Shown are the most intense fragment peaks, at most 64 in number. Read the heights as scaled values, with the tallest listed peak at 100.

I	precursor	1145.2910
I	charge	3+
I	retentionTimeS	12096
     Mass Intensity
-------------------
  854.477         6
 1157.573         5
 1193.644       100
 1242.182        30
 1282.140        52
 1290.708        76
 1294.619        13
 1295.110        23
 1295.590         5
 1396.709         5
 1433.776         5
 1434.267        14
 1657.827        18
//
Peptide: AQAALLGQTPPPPPPVIKPAATTQYFLQAGSFR (0.60)
Neutral mass: 3432.851 Da
Labelled peaks: b9 = 854.477 | y22++ = 1193.644 | y23++ = 1242.182 | y24++ = 1290.708 | y27++ = 1433.776 | y27++ iso1 = 1434.267 | y15 = 1657.827

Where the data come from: The origin of the sample is Pseudomonas putida KT2440. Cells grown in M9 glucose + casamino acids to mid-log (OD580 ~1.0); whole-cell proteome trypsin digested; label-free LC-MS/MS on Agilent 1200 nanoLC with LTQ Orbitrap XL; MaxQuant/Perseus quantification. Sample conditions: strain: PaW85 (KT2440 isogenic); material: whole cells; genotype: rluA deletion; medium: M9 glucose + casamino acids; time: mid-log phase. The digest was prepared with trypsin. MS instrument: LTQ Orbitrap XL.